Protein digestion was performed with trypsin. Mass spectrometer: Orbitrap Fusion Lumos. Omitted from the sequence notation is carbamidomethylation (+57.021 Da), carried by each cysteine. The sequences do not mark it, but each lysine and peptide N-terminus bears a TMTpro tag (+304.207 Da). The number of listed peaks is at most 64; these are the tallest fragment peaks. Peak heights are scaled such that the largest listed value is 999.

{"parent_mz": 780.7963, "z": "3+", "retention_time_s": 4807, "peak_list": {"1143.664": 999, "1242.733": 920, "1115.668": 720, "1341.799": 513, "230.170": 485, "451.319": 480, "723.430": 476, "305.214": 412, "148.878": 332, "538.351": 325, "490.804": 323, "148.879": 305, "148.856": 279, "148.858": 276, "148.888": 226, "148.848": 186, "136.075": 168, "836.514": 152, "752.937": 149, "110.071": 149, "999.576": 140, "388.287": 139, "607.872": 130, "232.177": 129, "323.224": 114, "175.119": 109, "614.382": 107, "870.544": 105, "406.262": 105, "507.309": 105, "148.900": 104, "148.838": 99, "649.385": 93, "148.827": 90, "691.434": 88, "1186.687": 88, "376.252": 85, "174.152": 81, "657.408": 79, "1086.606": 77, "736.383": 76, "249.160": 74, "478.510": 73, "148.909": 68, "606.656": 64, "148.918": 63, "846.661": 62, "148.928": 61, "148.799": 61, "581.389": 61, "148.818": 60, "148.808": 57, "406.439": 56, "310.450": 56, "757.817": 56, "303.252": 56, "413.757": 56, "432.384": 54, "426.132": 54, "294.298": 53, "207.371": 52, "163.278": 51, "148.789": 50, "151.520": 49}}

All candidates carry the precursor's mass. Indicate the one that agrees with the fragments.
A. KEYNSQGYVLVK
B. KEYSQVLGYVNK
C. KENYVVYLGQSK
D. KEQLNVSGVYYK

(C)
The number of matched b and y ions is 2 for A, 1 for B, 10 for C and 2 for D.

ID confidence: near certain
Ion assignments: y1 = 451.319 | y2 = 538.351 | y4 = 723.430 | y5 = 836.514 | y6 = 999.576 | b3^2 = 490.804 | b4 = 1143.664 | b5 = 1242.733 | b6 = 1341.799 | b7^2 = 752.937 | y3-NH3 = 649.385 | a4 = 1115.668 | imm(Y) = 136.075 | intact tag = 305.214